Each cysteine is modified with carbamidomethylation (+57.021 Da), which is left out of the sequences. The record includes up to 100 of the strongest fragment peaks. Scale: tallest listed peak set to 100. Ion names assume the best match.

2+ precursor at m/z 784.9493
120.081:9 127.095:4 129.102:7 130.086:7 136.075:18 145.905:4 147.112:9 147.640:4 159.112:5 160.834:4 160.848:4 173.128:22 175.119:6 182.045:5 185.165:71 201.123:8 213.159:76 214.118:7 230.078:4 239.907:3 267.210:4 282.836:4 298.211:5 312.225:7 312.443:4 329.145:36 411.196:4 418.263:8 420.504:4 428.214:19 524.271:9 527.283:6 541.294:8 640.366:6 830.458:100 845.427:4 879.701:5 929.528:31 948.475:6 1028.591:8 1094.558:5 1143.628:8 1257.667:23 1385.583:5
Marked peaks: 147.112 y1, 418.263 y4, 830.458 y8, 929.528 y9, 1028.591 y10, 1143.628 y11, 1257.667 y12, 213.159 b2, 312.225 b3, 541.294 b5, 640.366 b6, 129.102 y1-18, 130.086 y1-17, 524.271 b5-17, 185.165 a2, 214.118 internal-VN, 230.078 internal-ND, 329.145 internal-VND, 428.214 internal-VNDV
Potential peptides: {"VIVNDVVPESVSALK": "secure"}
Modified residues: none
Formula: C70H121N17O23
Calculated monoisotopic mass: 1567.8821 Da
Precursor mass error: +1.2 ppm
Explained intensity: 75%
Cleavages seen: 8 of 14
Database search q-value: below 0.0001
Protein: 3-hydroxyisobutyrate dehydrogenase, mitochondrial (TRIADDRAFT_50898, B3S8J7)
Observed mass: 1567.884 Da

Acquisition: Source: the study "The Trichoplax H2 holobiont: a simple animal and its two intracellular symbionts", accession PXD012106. Sample source (organism): Trichoplax sp. H2. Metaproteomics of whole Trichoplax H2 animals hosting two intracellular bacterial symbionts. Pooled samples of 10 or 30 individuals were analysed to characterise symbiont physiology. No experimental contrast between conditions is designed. Recorded for this sample: material: whole animals. Cleaved with trypsin. Instrument and fragmentation method: Q Exactive, HCD.